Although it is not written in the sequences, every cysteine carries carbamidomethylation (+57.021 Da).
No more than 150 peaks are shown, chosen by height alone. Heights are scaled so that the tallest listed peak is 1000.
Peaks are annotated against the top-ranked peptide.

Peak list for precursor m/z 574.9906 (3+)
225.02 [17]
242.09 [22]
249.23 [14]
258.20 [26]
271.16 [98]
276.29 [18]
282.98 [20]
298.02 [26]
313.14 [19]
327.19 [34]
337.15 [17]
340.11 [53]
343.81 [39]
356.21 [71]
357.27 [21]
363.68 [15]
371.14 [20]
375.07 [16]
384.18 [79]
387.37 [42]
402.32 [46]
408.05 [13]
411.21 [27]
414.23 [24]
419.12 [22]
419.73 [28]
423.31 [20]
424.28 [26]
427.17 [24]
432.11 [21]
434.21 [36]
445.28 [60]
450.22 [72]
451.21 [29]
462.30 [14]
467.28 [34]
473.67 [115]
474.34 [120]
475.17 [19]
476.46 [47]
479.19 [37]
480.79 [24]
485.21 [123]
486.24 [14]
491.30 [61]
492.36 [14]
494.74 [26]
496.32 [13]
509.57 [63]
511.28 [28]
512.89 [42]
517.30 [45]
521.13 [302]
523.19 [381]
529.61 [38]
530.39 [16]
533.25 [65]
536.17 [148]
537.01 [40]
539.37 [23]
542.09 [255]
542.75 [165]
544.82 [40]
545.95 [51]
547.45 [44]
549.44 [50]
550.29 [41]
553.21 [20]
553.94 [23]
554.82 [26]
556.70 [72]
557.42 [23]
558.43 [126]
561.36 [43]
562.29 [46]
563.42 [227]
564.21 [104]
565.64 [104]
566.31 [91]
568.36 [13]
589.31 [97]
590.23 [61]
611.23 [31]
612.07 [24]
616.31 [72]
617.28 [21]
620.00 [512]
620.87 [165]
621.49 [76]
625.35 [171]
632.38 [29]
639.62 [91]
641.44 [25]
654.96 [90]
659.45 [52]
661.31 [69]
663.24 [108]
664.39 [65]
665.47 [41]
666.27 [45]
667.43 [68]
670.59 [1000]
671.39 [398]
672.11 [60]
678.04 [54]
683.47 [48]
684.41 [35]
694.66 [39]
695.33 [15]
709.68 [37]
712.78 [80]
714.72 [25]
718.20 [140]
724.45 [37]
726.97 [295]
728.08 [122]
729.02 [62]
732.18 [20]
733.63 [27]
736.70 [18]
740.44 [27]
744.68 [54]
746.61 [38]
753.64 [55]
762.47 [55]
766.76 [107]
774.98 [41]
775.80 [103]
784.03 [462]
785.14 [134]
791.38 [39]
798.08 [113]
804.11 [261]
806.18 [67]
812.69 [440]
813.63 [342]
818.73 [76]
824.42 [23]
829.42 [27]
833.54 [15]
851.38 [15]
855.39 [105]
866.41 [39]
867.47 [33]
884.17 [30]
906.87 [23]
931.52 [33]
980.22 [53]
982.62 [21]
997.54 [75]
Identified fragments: y4 (474.34) | y5 +D (589.31) | y7 +EH (855.39) | y9++ +GK (521.13) | y11++ +VV (620.00) | y12++ +T (670.59) | y13++ +L (726.97) | y14++ +N (784.03) | y14+++ (523.19) | y15++ +G (812.69) | y15+++ (542.09) | b3 +VGN (271.16) | b4 +L (384.18) | b5 +T (485.21) | b7 +VV (683.47) | b8 +G (740.44) | b10 +KE (997.54) | b12++ +HD (625.35) | b6-H2O (566.31) | y4 iso1 (475.17) | b5 iso1 (486.24)
Peptide call: VGNLTVVGKEHDSVLR
Probability correct: 0.99
Alternative assignments: -
Modifications: none
Explained intensity: 40%
Protein's organism: Rattus norvegicus
Precursor neutral mass: 1721.950 Da
Order not fixed by the main ion series: S13-R16

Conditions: Sample species: Rattus norvegicus. Sample conditions: strain: Brown Norway; material: retina. The digest was prepared with trypsin. Spectra from LTQ Orbitrap Velos. Fragment m/z values are accurate only to about 0.5.